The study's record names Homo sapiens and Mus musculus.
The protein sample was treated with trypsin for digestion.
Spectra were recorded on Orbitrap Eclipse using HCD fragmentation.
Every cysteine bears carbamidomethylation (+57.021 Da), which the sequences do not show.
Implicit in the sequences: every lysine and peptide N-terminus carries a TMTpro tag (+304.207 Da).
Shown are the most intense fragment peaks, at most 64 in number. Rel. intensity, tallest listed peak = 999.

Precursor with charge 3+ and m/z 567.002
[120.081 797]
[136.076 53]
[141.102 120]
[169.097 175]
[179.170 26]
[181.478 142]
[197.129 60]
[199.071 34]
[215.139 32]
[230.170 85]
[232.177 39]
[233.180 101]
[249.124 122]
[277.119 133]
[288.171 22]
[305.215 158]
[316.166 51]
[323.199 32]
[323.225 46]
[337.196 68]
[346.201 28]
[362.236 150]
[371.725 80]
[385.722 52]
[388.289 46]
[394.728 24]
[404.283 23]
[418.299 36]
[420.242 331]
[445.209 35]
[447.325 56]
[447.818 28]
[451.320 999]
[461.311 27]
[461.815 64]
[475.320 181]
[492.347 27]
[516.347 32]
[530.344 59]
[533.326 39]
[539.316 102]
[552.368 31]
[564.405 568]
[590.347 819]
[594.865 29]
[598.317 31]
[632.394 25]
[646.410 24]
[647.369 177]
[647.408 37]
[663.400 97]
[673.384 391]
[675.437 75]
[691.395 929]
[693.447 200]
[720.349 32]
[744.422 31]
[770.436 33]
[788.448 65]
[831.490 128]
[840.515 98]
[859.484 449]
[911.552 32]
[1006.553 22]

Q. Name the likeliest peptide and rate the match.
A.
#1 GLDTPAFELK	0.99

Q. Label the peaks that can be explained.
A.
F immonium 120.081
internal PA-CO 141.102
internal PA 169.097
internal FE-CO 249.124
internal FE 277.119
cleaved tag 305.215
internal PAF 316.166
b1+ 362.236
internal PAFE 445.209
a2+ 447.325
y1+ 451.320
b2+ 475.320
y2+ 564.405
b3+ 590.347
a4+ 663.400
b4-H2O+ 673.384
y3-H2O+ 675.437
b4+ 691.395
y3+ 693.447
b5-H2O+ 770.436
b5+ 788.448
a6+ 831.490
y4+ 840.515
b6+ 859.484
y5+ 911.552
b7+ 1006.553

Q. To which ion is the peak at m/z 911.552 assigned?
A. The ion y5+ gives the peak at m/z 911.552; it corresponds to the last 5 residues (AFELK), charge 1+.

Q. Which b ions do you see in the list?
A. b1, b2, b3, b4, b5, b6 and b7.

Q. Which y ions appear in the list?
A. y1, y2, y3, y4 and y5.